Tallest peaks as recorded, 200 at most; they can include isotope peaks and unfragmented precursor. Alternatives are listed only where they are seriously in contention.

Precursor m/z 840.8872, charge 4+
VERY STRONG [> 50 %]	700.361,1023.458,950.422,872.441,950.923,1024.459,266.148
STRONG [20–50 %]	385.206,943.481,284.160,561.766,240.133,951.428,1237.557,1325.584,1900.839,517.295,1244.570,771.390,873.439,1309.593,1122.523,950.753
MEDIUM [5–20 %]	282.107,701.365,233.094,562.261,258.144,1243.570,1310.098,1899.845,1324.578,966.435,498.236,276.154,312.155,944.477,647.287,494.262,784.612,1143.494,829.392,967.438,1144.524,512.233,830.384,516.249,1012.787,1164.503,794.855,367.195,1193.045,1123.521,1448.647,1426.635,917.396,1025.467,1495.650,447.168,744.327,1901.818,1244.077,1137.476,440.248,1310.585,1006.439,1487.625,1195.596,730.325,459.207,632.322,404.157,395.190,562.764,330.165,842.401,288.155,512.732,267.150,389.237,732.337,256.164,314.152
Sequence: IDPSVTMMTVEEKPDVTYSDVGGC[Methylthio]KDQIEK (0.99)
Modified residues: methylthio (MMTS) blocking on C24
Formula: C141H230N34O52S4
Monoisotopic mass: 3359.5281 Da
Precursor error: -2.5 ppm
Bonds covered: 14 of 29
Taxon: Saccharomyces cerevisiae
Precursor neutral mass: 3359.520 Da
Residues the ladder does not order: I1-M8, V10-K13, P14-V16, G23-K25, E29-K30
Fragment annotation:
  1023.458 y9
  950.422 y17^2+
  950.923 y17^2+ M+1
  1024.459 y9 M+1
  266.148 internal PSV-H2O
  385.206 internal PSVT
  284.160 internal PSV
  561.766 y10^2+
  951.428 y17^2+ M+2
  1237.557 y11
  1900.839 y17 M+1
  517.295 y4
  1244.570 y22^2+ M+2
  1122.523 y10
  258.144 y2-H2O
  1243.570 y22^2+
  1899.845 y17
  1324.578 y12
  966.435 y8
  276.154 y2
  312.155 internal PDV
  647.287 internal PSVTMM
  494.262 b5-H2O
  967.438 y8 M+1
  512.233 y9^2+
  516.249 internal PSVTM
  794.855 y14^2+
  1193.045 y21^2+
  1123.521 y10 M+1
  1025.467 y9 M+2
  744.327 y13^2+
  1244.077 y22^2+ M+1
  440.248 internal KPDV
  1006.439 y9-NH3
  459.207 internal TVEE
  632.322 y5
  395.190 b4-H2O
  330.165 internal TVE
  288.155 internal SVT
  512.732 y9^2+ M+1
  267.150 internal PSV-H2O M+1
  389.237 y3

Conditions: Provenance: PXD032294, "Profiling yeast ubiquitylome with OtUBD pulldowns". Derived from Saccharomyces cerevisiae. Sample details: material: whole cell lysate, affinity pulldown eluate; medium: YPD; time: mid-exponential phase. Cleaved with trypsin. Data acquired on Q Exactive.